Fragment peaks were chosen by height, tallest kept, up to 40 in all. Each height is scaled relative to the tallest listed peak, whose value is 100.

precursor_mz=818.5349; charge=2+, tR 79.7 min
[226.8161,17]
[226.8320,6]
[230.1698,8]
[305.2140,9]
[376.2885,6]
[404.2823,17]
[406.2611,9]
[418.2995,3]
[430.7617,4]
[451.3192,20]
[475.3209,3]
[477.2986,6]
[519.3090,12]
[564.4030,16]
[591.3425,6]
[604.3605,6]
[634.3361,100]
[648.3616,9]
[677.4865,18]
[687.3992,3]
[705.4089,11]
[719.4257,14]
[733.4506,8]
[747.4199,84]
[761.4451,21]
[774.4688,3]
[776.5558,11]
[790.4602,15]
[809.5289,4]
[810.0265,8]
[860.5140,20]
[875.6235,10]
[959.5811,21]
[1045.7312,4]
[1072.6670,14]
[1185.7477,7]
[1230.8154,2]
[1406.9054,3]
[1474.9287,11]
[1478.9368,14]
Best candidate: [TMTpro]-TANGIVVLIK[TMTpro]
Confidence: confident, 99%
Modifications: a TMTpro tag on the N-terminus and a TMTpro tag on K10; Calculated monoisotopic mass: 1635.0580 Da; Precursor error: -1.7 ppm; Matched intensity: 40%; Cleavages seen: 9 of 9; Precursor neutral mass: 1635.055 Da; Stretches of unproven order: none
Annotation:
  451.3192 y1
  564.4030 y2
  677.4865 y3
  776.5558 y4
  875.6235 y5
  1045.7312 y7
  1230.8154 y9
  406.2611 b1
  477.2986 b2
  591.3425 b3
  648.3616 b4
  761.4451 b5
  860.5140 b6
  959.5811 b7
  1072.6670 b8
  1185.7477 b9
  733.4506 a5
  809.5289 precursor-H2O++
  810.0265 precursor-NH3++
  305.2140 intact tag

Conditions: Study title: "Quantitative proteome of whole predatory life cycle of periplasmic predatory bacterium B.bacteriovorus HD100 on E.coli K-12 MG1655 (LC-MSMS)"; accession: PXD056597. Sample from Bdellovibrio bacteriovorus HD100. Recorded for this sample: strain: HD100 and K-12 MG1655; material: cell pellet; genotype: wild type; medium: Ca/HEPES buffer. Cleavage enzyme: trypsin. Source instrument: Orbitrap Fusion Lumos.